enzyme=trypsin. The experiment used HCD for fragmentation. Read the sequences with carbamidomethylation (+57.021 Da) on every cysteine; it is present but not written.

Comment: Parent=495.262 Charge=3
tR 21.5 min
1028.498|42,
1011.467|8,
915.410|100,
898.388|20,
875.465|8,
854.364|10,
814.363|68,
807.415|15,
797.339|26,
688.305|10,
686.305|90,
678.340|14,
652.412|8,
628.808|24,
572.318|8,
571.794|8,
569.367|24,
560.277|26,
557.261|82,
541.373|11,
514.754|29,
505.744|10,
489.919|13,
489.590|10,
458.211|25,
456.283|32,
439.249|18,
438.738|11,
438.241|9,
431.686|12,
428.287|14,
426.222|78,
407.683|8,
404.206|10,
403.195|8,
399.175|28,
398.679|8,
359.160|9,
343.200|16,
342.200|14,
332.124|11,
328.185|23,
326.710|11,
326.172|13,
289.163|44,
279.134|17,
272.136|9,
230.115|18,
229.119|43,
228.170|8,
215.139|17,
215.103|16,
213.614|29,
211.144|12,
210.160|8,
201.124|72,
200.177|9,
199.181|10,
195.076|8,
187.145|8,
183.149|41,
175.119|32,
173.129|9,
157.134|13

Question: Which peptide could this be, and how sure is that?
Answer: KVDILTQEMHNR (prob. 99%)

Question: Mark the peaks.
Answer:
y1+: 175.119
int LT-CO: 187.145
a2+: 200.177
int DI-CO: 201.124
b2-H2O+: 210.160
b2-NH3+: 211.144
y3++: 213.614
int VD: 215.103
int LT: 215.139
b2+: 228.170
int DI: 229.119
int TQ: 230.115
y2-NH3+: 272.136
y4++: 279.134
y2+: 289.163
b3-NH3+: 326.172
b6-H2O++: 326.710
int VDI: 328.185
int DIL: 342.200
b3+: 343.200
y6-H2O++: 398.679
y6-NH3++: 399.175
y6++: 407.683
y3+: 426.222
a4+: 428.287
b4+: 456.283
y7++: 458.211
precursor-NH3+++: 489.590
y8-H2O++: 505.744
y8++: 514.754
a5+: 541.373
y4+: 557.261
b5+: 569.367
y10++: 628.808
b6-H2O+: 652.412
y11++: 678.340
y5+: 686.305
y6-NH3+: 797.339
y6+: 814.363
y7-NH3+: 898.388
y7+: 915.410
y8-NH3+: 1011.467
y8+: 1028.498

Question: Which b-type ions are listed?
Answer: b2, b3, b4 and b5.

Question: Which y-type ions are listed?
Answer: y1, y2, y3, y4, y5, y6, y7, y8, y10 and y11.

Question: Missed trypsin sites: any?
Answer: 1, located after K1.